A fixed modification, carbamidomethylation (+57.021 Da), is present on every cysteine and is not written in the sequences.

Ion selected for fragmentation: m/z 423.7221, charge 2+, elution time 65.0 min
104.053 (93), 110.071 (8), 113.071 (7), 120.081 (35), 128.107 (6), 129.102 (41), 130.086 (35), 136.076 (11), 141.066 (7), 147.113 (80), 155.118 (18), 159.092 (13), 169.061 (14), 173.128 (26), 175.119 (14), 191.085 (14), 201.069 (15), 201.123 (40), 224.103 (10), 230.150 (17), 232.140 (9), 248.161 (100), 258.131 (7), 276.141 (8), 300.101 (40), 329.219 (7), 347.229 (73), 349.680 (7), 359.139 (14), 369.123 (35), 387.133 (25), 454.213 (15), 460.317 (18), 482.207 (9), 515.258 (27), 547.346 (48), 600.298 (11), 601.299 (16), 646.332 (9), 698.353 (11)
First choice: (-17.03)-QGMSIVTK [0.99]
Modified residues: cyclisation to pyroglutamate on the N-terminus; Chemical formula: C36H63N9O12S; Calculated monoisotopic mass: 845.4317 Da; Bonds covered: 6 of 7; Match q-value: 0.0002; Species: Bombyx mori; Neutral mass: 845.430 Da; Residues the ladder does not order: Q1-G2
Fragment annotation:
- 104.05: imm M
- 129.10: y1-H2O
- 130.09: y1-NH3
- 141.07: a2
- 147.11: y1
- 169.06: b2
- 173.13: internal SI-CO
- 201.12: internal SI
- 230.15: y2-H2O
- 248.16: y2
- 300.10: b3
- 329.22: y3-H2O
- 347.23: y3
- 359.14: a4
- 369.12: b4-H2O
- 387.13: b4
- 460.32: y4
- 482.21: b5-H2O
- 547.35: y5

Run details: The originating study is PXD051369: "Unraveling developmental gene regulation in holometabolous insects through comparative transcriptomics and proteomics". This sample is of Bombyx mori origin. The digesting enzyme was trypsin. Instrument: Orbitrap Exploris 480; fragmentation: HCD.